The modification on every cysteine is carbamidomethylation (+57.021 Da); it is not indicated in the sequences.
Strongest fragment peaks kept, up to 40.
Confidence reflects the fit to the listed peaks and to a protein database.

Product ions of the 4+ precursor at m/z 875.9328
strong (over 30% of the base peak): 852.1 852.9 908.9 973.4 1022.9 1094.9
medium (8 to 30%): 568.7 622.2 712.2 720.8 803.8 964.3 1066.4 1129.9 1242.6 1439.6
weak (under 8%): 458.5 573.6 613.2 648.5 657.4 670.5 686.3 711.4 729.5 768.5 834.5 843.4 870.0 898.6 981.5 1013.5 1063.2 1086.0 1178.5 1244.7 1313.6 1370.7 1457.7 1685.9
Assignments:
| m/z | ion |
|---|---|
| 458.5 | y4 |
| 622.2 | b12++ |
| 657.4 | b13++ |
| 670.5 | y6 |
| 729.5 | b15++ |
| 803.8 | y14++ |
| 834.5 | b17-H2O++ |
| 843.4 | b17++ |
| 852.1 | y15++ |
| 898.6 | b8 |
| 908.9 | y16++ |
| 964.3 | y17-H2O++ |
| 973.4 | y17++ |
| 1013.5 | b9 |
| 1022.9 | y18++ |
| 1066.4 | y19++ |
| 1094.9 | y20++ |
| 1129.9 | y21++ |
| 1242.6 | b12 |
| 1244.7 | y24++ |
| 1313.6 | b13 |
| 1370.7 | b14 |
| 1439.6 | b15-H2O |
| 1457.7 | b15 |
| 1685.9 | b17 |
Ranked matches:
1) M(+15.99)NATVHDLDGGDAGSVELPAIFETAFRPDLIGR, 90%
Modifications: oxidation on M1
Formula: C152H238N42O51S
Monoisotopic mass: 3499.7042 Da
Precursor mass error: -0.6 ppm
Explained intensity: 69%
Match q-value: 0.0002
Order not fixed by the main ion series: M1-L8, G10-D12, A20-R27, P28-D29, L30-R33

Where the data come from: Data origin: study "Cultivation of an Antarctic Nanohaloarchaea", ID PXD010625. Recorded for this sample: run type: fraction series; organism: Candidatus Nanohaloarchaeum antarcticus with Halorubrum lacusprofundi (enrichment co-culture); material: cells (whole cell protein extract); extract: SDS-PAGE gel slice, in-gel trypsin digest; fraction: gel slice 52-95 kDa. The proteins underwent trypsin digestion. Acquired on Orbitrap Fusion Lumos. Fragment masses are of low resolution, good to about 0.5 m/z.